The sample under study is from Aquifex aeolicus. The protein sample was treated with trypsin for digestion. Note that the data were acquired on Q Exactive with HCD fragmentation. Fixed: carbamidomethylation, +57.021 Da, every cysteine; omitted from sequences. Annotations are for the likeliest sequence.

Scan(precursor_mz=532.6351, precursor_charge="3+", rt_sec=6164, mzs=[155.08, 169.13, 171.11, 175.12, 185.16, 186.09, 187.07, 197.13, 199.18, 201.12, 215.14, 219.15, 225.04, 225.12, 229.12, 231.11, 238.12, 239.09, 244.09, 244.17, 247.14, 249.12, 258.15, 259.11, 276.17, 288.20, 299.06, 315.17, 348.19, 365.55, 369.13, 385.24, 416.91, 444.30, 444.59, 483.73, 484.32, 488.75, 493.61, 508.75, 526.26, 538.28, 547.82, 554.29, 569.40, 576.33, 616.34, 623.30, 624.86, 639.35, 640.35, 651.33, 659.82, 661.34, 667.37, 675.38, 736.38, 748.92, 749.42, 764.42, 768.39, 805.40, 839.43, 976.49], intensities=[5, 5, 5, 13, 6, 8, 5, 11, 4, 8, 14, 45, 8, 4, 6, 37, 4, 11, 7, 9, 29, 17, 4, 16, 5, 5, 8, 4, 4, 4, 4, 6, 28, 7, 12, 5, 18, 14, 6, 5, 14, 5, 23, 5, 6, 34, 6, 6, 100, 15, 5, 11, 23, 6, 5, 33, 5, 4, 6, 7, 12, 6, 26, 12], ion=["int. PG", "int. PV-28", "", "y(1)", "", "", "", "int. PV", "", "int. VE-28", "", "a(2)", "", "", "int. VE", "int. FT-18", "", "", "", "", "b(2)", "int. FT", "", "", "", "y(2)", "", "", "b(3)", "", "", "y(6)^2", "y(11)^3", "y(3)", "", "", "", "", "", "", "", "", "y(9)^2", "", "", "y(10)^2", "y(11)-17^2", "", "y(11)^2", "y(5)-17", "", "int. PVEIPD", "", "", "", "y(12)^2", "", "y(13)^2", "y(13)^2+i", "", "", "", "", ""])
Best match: VFTPGPVEIPDRIR
Chance of being right: 0.99
Alternatives: n/a
Calculated mass: 1594.8831 Da
Mass error: +0.2 ppm
Intensity explained: 58%
Cleavages seen: 9 of 13
Measured neutral mass: 1594.883 Da
Apparently also in the isolation window: EFGGEVHAEISYTR, charge 3, m/z 532.25; its peaks: y(2) 276.17, y(4) 526.26, y(6) 768.39, y(7) 839.43, y(8) 976.49